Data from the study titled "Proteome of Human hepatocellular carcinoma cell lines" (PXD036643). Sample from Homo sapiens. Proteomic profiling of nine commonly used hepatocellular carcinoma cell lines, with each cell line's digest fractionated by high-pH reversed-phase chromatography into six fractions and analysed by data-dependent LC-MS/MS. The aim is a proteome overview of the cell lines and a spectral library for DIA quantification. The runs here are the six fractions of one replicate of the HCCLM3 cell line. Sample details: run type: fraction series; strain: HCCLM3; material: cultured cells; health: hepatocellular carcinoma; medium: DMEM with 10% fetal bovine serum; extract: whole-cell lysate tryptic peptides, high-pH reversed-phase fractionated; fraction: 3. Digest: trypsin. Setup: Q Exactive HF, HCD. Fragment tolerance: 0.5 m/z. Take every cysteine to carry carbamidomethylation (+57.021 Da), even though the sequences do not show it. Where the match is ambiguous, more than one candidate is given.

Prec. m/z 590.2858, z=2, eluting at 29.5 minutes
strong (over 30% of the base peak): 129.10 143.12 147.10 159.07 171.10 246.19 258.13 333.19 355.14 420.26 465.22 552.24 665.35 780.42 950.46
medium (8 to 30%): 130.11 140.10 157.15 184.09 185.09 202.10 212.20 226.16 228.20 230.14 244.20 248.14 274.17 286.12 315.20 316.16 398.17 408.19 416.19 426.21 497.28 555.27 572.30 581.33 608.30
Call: QTGIDLSGCTK - 0.99
Modifications: only the fixed ones
Monoisotopic mass: 1178.5601 Da
Precursor error: -2.6 ppm
Explained intensity: 46%
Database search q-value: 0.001
Protein: Cell cycle and apoptosis regulator protein 2 (CCAR2, Q8N163)
Location: 391-401
Taxon: Homo sapiens
Measured neutral mass: 1178.557 Da
Peptide ends: one end was not made by the enzyme
Peak annotations:
  147.10 y1
  248.14 y2
  408.19 y3
  465.22 y4
  552.24 y5
  665.35 y6
  333.19 y6(2+)
  780.42 y7
  950.46 y9
  230.14 b2
  129.10 y1-H2O
  212.20 b2-H2O
  497.28 b5-H2O
  202.10 a2
  581.33 precursor-H2O(2+)